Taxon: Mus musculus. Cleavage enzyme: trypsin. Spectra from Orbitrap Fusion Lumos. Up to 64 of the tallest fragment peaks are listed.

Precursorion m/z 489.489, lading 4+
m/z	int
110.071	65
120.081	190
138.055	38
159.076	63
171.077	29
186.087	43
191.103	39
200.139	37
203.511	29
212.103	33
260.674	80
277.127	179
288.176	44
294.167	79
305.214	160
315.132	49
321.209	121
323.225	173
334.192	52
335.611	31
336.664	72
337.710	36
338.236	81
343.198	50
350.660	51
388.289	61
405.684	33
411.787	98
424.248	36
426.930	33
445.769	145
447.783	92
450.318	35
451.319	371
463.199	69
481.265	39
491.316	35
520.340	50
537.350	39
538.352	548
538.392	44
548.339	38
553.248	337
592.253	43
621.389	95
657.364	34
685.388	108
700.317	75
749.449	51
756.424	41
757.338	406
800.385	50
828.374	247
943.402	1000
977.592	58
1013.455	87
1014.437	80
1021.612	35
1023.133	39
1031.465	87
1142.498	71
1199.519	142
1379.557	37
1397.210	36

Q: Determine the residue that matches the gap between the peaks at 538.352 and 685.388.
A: The residue matching the gap of 147.036 is methionine (M) with oxidation, residue mass 147.035.

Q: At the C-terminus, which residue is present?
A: That is lysine (K).

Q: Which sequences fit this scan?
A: RHSGDFGADAQGAM[+15.9949]SK[+304.2071]
Confidence: 0.99

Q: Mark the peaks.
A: 943.402: b9; 538.352: y2; 757.338: b7; 451.319: y1; 553.248: b5; 828.374: b8; 120.081: immonium F; 277.127: b5++; 305.214: cleaved tag; 1199.519: b12; 685.388: y3; 621.389: y3-CH4SO; 260.674: y2-H2O++; 1014.437: b10; 294.167: b2; 700.317: b6; 1142.498: b11; 463.199: b9-H2O++; 110.071: immonium H; 334.192: y3-H2O++; 749.449: y5-CH4SO; 350.660: b6++; 520.340: y2-H2O; 343.198: y3++; 800.385: a8; 315.132: DAQ internal; 186.087: QG internal; 756.424: y4; 191.103: b3++; 405.684: b8-H2O++

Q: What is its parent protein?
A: Myoglobin (Mb, P04247), residues 119 to 134.

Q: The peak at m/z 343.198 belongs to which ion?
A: m/z 343.198 is assigned as y3++, that is, the last 3 residues (MSK), charge 2+.